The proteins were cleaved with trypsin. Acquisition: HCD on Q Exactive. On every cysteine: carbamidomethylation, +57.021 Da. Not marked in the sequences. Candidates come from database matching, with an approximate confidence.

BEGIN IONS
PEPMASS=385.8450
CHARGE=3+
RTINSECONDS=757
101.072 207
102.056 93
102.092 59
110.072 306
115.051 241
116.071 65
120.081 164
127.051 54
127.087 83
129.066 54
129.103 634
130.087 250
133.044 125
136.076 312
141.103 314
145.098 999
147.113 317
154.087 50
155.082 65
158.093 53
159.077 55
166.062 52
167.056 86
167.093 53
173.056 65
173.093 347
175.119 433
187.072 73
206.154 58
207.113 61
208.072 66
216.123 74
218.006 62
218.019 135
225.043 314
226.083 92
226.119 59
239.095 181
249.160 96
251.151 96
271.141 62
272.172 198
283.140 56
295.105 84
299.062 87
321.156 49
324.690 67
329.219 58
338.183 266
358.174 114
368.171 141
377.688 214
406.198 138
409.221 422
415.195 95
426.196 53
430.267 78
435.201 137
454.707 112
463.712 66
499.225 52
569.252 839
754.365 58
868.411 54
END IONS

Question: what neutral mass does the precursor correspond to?
A neutral mass of 1154.513 Da follows from (m/z − 1.00728) × 3.

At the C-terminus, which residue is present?
Arginine, written R.

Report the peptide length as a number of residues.
9 residues.

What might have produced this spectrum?
1. TADGK[+114.0429]CAYR (99%)

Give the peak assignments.
175.119 y1+
338.183 y2+
409.221 y3+
569.252 y4+
406.198 y5++
868.411 y6+
173.093 b2+
158.093 y1-NH3+
321.156 y2-NH3+
426.196 y6-NH3++
155.082 b2-H2O+
145.098 a2+
415.195 DGK[+114.0429] internal
133.044 C(cam) immonium
136.076 Y immonium

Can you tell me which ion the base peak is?
mz=145.098; ion=a2+; description=the first 2 residues (TA), charge 1+, minus CO

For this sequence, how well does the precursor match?
The theoretical value, m/z 385.8452, yields a relative error of -0.6 ppm.

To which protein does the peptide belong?
DNA mismatch repair protein Mlh1 (MLH1, P40692), residues 119 to 127.